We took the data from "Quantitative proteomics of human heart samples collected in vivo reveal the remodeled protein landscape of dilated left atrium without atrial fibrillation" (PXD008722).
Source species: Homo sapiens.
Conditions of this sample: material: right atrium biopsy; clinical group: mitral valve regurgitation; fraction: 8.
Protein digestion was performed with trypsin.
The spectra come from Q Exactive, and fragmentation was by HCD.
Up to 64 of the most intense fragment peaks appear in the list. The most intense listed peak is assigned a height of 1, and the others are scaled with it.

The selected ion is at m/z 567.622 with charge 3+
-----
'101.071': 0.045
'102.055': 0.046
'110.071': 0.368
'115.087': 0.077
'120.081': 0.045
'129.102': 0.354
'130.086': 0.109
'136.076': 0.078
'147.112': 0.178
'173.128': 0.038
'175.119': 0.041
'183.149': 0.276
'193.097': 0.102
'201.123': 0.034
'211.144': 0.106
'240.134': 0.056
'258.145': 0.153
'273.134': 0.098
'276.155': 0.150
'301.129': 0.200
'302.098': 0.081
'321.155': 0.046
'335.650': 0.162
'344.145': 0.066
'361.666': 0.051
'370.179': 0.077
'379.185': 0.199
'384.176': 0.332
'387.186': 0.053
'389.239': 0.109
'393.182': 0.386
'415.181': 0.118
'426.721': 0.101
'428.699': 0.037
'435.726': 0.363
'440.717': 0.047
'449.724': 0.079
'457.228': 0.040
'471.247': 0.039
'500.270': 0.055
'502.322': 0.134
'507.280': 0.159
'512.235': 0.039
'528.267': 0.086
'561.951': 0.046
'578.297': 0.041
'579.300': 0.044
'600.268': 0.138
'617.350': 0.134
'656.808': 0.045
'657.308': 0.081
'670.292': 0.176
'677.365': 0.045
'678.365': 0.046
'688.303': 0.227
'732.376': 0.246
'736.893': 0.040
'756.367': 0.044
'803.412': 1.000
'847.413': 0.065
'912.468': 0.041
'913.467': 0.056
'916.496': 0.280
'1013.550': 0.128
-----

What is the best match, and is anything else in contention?
HYKDGSPIADDLLEK
Confidence: very high

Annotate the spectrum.
y1 = 147.112; y2 = 276.155; y3 = 389.239; y4 = 502.322; y5 = 617.350; y6 = 732.376; y7 = 803.412; y8 = 916.496; y9 = 1013.550; y9²⁺ = 507.280; y11²⁺ = 579.300; b2 = 301.129; b6 = 688.303; b7²⁺ = 393.182; b8²⁺ = 449.724; b11²⁺ = 600.268; b12²⁺ = 656.808; y1-H2O = 129.102; y1-NH3 = 130.086; y2-H2O = 258.145; b6-H2O = 670.292; b6-H2O²⁺ = 335.650; b7-H2O²⁺ = 384.176; b8-H2O²⁺ = 440.717; a2 = 273.134; internal PI-CO = 183.149; internal PI = 211.144; internal ADD = 302.098; internal DDL = 344.145; internal IADD = 415.181; internal DDLL = 457.228; internal DLLE = 471.247; internal PIADD = 512.235; immonium E = 102.055; immonium H = 110.071; immonium Y = 136.076

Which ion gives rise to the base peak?
The ion at m/z 803.412 is y7, corresponding to the last 7 residues (ADDLLEK), charge 1+.